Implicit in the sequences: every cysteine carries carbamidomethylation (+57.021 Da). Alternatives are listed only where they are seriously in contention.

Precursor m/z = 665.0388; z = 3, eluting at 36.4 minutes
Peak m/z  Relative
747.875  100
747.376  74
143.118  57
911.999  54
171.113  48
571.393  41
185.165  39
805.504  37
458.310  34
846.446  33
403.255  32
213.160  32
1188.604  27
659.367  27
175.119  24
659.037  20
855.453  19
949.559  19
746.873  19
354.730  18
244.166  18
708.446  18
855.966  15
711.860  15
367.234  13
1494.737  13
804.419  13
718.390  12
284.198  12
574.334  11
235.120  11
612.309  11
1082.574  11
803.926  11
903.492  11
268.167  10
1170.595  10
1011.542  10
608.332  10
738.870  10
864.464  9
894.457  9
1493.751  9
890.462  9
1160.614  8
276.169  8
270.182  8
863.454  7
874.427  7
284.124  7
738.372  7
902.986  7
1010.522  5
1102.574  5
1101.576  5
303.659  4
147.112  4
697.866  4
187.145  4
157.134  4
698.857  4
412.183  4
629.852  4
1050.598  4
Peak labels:
mz,ion
143.118,a2
911.999,y16 2+
171.113,b2
571.393,y5
185.165,int(VL-CO)
805.504,y7
458.310,y4
846.446,b7
403.255,y7 2+
213.160,int(VL)
1188.604,b11
659.367,prec-NH3 3+
175.119,y1
659.037,prec-H2O 3+
855.453,y15 2+
949.559,y9
354.730,y6 2+
708.446,y6
711.860,b13 2+
718.390,b6
284.198,b3
574.334,y11 2+
235.120,int(PH)
803.926,b15 2+
903.492,y16-NH3 2+
1170.595,b11-H2O
608.332,y16 3+
902.986,y16-H2O 2+
1102.574,b10 iso1
1101.576,b10
629.852,y12-NH3 2+
1050.598,y10
Candidate peptides:
#1 AVLYRDQPTGSPHIALVR: secure
Modifications: none
Theoretical neutral mass: 1992.0905 Da
Share of listed intensity explained: 62%
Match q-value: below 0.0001
Precursor neutral mass: 1992.095 Da
Residues the ladder does not order: A1-V2, Y4-D6, L16-V17

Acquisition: Taxon: Burkholderia sp. H5.7(2011). Enzymatic digestion was performed using trypsin. Instrument for these spectra: Q Exactive.